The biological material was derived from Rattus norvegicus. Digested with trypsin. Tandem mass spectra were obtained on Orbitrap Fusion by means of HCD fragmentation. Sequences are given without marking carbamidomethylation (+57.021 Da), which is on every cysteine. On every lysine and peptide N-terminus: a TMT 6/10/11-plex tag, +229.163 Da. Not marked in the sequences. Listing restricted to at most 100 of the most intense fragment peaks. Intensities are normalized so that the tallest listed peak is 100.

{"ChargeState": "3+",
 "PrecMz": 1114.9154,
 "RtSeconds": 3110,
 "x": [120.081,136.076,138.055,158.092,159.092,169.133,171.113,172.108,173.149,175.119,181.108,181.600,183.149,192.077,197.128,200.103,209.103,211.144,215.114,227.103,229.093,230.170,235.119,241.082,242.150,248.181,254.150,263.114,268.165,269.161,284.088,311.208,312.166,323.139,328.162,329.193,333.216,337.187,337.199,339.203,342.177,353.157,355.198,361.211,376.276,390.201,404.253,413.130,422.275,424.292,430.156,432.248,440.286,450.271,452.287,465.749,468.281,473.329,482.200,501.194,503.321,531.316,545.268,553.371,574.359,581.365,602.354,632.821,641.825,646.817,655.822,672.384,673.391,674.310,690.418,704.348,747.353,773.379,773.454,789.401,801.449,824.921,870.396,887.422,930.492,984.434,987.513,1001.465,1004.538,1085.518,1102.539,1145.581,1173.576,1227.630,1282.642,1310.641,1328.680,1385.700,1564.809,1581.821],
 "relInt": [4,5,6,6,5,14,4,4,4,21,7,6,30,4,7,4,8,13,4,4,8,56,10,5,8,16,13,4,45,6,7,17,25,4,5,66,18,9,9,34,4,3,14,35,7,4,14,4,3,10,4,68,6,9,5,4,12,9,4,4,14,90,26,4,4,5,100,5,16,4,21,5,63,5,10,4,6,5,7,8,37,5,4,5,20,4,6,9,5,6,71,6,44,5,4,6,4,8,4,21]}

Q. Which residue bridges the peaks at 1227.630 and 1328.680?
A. Peak-to-peak difference 101.050; matches threonine (T), residue mass 101.048.

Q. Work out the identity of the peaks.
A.
m/z 158.092: y1-NH3+
m/z 169.133: PV-CO internal
m/z 171.113: AV internal
m/z 172.108: AQ-CO internal
m/z 175.119: y1+
m/z 181.108: AH-CO internal
m/z 183.149: PL-CO internal
m/z 197.128: PV internal
m/z 200.103: AQ internal
m/z 209.103: AH internal
m/z 211.144: PL internal
m/z 215.114: y2-NH3+
m/z 227.103: EP internal
m/z 229.093: NN internal
m/z 230.170: whole tag
m/z 235.119: HP internal
m/z 242.150: AVA internal
m/z 254.150: PVG internal
m/z 268.165: PLG internal
m/z 312.166: y3-NH3+
m/z 328.162: NNV internal
m/z 329.193: y3+
m/z 333.216: a1+
m/z 339.203: PLGA internal
m/z 342.177: INN internal
m/z 355.198: PVGT internal
m/z 361.211: b1+
m/z 404.253: a2+
m/z 430.156: QEGD internal
m/z 432.248: b2+
m/z 452.287: PLGAL internal
m/z 468.281: PVGTL internal
m/z 503.321: a3+
m/z 531.316: b3+
m/z 545.268: y5+
m/z 574.359: a4+
m/z 581.365: PVGTLI internal
m/z 602.354: b4+
m/z 646.817: b11-H2O++
m/z 655.822: b11++
m/z 673.391: b5+
m/z 674.310: y6+
m/z 704.348: b12++
m/z 773.379: y7+
m/z 773.454: a6+
m/z 789.401: b14++
m/z 801.449: b6+
m/z 824.921: b15++
m/z 870.396: y8-NH3+
m/z 887.422: y8+
m/z 930.492: b7+
m/z 984.434: y9-NH3+
m/z 987.513: b8+
m/z 1001.465: y9+
m/z 1085.518: b9-NH3+
m/z 1102.539: b9+
m/z 1145.581: a10+
m/z 1173.576: b10+
m/z 1227.630: y11+
m/z 1282.642: a11+
m/z 1310.641: b11+
m/z 1328.680: y12+
m/z 1385.700: y13+
m/z 1564.809: y15-NH3+
m/z 1581.821: y15+

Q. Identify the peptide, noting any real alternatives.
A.
- MAVAAQEGDAHPLGALPVGTLINNVESEPGR | 99%

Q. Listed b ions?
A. b1, b2, b3, b4, b5, b6, b7, b8, b9, b10, b11, b12, b14 and b15.